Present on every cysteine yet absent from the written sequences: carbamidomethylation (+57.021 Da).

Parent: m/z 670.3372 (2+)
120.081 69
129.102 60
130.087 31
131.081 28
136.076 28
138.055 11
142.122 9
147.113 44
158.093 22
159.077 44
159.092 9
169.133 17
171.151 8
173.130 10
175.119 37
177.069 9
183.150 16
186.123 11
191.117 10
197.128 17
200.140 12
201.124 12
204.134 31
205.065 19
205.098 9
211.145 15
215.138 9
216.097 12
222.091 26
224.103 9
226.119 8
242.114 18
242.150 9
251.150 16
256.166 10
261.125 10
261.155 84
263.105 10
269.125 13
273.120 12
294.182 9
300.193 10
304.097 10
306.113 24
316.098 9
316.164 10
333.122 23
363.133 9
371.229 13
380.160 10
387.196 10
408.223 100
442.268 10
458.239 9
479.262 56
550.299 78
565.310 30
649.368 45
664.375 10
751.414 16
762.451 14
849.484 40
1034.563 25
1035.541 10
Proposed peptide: SAM[+15.9949]GQSLVAAFGGK
Match probability: 99%
Modified residues: oxidation on M3; Formula: C57H94N16O19S; Error: -0.3 ppm; Intensity explained: 67%; Bonds covered: 12 of 13; Protein's organism: Proteus mirabilis; Measured neutral mass: 1338.660 Da; Residues the ladder does not order: S1-A2
Peak assignments: 120.08 immonium F, 129.10 y1-H2O, 130.09 y1-NH3, 131.08 a2, 147.11 y1, 159.08 b2, 173.13 SL-CO internal, 177.07 M[+15.9949]G-CO internal, 186.12 y2-H2O, 201.12 SL internal, 204.13 y2, 205.07 M[+15.9949]G internal, 205.10 FG internal, 216.10 QS internal, 242.11 b3-CH4SO, 242.15 VAA internal, 261.16 y3, 273.12 GQS internal, 300.19 SLV internal, 306.11 b3, 333.12 M[+15.9949]GQ internal, 363.13 b4, 371.23 SLVA internal, 408.22 y4, 479.26 y5, 550.30 y6, 649.37 y7, 762.45 y8, 849.48 y9, 1034.56 y11

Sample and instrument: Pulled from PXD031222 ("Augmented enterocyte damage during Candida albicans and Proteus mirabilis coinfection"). The study's record names Candida albicans and Proteus mirabilis HI4320. Recorded for this sample: strain: HI4320; medium: KBM cell culture medium; treatment: none (unconditioned medium); time: 5 h. The sample was digested using trypsin. The peptides were measured on Q Exactive HF.